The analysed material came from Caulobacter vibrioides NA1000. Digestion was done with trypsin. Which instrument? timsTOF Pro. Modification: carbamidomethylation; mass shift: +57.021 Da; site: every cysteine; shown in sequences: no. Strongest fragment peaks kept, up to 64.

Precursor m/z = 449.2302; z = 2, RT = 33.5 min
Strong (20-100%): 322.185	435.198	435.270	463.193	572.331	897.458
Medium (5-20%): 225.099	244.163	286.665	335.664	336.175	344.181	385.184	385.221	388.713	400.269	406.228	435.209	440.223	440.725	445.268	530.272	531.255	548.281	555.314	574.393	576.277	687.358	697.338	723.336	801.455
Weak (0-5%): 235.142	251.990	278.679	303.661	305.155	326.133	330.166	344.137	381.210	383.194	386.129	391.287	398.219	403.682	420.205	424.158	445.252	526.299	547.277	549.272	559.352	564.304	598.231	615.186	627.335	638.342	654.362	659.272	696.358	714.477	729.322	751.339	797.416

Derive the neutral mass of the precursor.
Neutral mass: 896.446 Da; formula: (m/z − 1.00728) × 2.

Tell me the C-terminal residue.
Arginine [R].

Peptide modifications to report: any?
Affirmative: cyclisation to pyroglutamate on the N-terminus.

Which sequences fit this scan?
[Gln->pyro-Glu]-QVDHLFR
Conf.: very strong, 98%

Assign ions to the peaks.
322.185 y2 | 435.270 y3 | 572.331 y4 | 286.665 y4++ | 687.358 y5 | 344.181 y5++ | 326.133 b3 | 463.193 b4 | 576.277 b5 | 723.336 b6 | 305.155 y2-NH3 | 555.314 y4-NH3 | 335.664 y5-NH3++ | 435.198 a4 | 548.281 a5 | 440.223 prec-H2O++ | 440.725 prec-NH3++ | 897.458 prec | 398.219 int(HLF)

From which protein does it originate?
Hybrid CAP effector domain/patatin phospholipase protein (CCNA_02253, A0A0H3C8L6), residues 216 to 222.

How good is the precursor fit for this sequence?
The calculated m/z equals 449.2325; accordingly, the error equals -5.1 ppm.